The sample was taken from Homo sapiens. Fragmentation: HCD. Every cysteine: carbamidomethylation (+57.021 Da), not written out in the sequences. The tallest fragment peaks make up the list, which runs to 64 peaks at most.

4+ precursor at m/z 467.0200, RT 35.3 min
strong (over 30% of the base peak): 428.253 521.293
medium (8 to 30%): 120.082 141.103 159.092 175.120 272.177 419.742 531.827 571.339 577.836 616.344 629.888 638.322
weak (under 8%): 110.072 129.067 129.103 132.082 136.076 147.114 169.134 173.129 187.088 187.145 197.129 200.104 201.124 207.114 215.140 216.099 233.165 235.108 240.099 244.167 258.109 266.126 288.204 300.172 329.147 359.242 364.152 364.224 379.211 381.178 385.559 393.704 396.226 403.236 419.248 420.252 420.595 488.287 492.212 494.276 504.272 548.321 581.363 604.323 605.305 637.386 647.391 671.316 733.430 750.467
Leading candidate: (+42.01)-REVQRLWQRPWLR 0.98
Modifications: acetylation on the N-terminus
Elemental formula: C85H133N29O19
Share of listed intensity explained: 50%
Bond coverage: 7 of 12
Observed mass: 1864.051 Da
Order not shown by the fragments: R1-R5, P10-W11
Peak assignments: W immonium = 159.092, y1 = 175.120, internal-LW-CO = 272.177, y2 = 288.204, internal-LW = 300.172, y5 2+ = 364.224, y8 3+ = 385.559, y6-NH3 2+ = 419.742, y6 2+ = 428.253, y7 2+ = 521.293, y4 = 571.339, y8 2+ = 577.836